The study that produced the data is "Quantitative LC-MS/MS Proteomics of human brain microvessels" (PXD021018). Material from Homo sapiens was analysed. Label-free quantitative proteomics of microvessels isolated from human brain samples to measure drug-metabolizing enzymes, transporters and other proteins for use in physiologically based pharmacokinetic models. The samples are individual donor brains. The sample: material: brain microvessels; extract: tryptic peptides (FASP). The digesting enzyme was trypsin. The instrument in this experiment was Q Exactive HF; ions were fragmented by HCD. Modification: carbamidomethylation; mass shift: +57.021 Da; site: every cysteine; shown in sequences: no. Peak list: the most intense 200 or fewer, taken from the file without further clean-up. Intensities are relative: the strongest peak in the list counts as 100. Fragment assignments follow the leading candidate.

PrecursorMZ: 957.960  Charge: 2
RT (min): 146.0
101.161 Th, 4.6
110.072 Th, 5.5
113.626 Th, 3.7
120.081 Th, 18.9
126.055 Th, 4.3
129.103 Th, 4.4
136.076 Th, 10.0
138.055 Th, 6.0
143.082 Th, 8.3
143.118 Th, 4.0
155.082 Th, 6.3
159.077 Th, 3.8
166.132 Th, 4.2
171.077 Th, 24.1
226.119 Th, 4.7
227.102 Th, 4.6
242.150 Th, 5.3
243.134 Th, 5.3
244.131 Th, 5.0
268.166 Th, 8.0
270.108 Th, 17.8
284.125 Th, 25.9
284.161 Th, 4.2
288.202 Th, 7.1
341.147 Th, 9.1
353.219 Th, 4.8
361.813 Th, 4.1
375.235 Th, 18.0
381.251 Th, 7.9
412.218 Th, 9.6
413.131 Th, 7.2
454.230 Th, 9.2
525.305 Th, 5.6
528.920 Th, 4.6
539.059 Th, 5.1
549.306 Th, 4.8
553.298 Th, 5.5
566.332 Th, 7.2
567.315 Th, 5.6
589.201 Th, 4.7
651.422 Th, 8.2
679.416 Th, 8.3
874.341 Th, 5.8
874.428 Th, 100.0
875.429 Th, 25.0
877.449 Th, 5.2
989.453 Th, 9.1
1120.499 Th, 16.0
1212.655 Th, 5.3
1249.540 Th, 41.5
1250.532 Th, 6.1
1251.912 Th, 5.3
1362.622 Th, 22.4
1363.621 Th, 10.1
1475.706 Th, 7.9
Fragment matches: 874.428 y8, 1249.540 y11, 284.125 int PDA, 875.429 y8 13C, 1362.622 y12, 375.235 y3, 270.108 int GPD, 1120.499 y10, 1363.621 y12 13C, 989.453 y9, 341.147 int GPDA, 1475.706 y13, 155.082 int GP, 525.305 a6, 553.298 b6, 243.134 int IE, 227.102 int PE, 129.103 a2, 159.077 int AS
Ranking:
* VGPDALIEMDPEASDLSR | 0.90
Modifications: none; Matched intensity: 58%; Bonds covered: 7 of 17; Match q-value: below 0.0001; Source protein: Cartilage acidic protein 1 (CRTAC1, Q9NQ79); Order taken from the database: V1-A5, P11-D15, L16-R18